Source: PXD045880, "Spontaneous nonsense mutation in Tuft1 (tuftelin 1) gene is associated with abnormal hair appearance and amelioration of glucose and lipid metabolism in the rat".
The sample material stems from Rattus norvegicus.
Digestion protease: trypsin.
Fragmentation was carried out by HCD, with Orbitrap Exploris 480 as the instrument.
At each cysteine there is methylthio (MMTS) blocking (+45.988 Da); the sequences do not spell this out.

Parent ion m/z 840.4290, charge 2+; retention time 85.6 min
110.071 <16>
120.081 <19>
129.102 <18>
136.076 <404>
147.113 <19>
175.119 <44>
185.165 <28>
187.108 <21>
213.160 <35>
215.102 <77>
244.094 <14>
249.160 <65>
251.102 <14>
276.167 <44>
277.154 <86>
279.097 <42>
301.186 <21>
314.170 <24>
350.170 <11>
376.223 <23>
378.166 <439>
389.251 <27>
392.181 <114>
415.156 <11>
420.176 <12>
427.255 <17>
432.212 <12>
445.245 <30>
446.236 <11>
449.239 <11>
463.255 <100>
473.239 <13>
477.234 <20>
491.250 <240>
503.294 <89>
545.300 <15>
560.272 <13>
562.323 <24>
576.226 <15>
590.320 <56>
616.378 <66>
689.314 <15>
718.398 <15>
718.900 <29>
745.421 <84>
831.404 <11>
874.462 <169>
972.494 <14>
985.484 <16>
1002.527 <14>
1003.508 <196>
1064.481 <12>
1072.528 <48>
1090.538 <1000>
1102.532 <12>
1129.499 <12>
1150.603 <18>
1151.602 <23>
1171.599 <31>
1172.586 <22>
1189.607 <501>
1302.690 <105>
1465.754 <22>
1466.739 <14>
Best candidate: VDYLVSEEEINLTR, almost certain
PTMs: none; Molecular formula: C73H118N18O27; Monoisotopic mass: 1678.8414 Da; Mass error: +1.2 ppm; Explained intensity: 90%; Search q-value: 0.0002; Precursor neutral mass: 1678.843 Da; Order not fixed by the main ion series: V1-D2
Ions assigned:
136.08 → imm. Y
175.12 → y1
185.17 → internal LV-CO
187.11 → a2
213.16 → internal LV
215.10 → b2
249.16 → internal YL-CO
251.10 → internal DY-CO
276.17 → y2
277.15 → internal YL
279.10 → internal DY
350.17 → a3
376.22 → internal YLV
378.17 → b3
389.25 → y3
392.18 → internal DYL
463.26 → a4
473.24 → b4-H2O
491.25 → b4
503.29 → y4
562.32 → a5
590.32 → b5
616.38 → y5
745.42 → y6
874.46 → y7
1003.51 → y8
1064.48 → b9
1072.53 → y9-H2O
1090.54 → y9
1171.60 → y10-H2O
1172.59 → y10-NH3
1189.61 → y10
1302.69 → y11
1465.75 → y12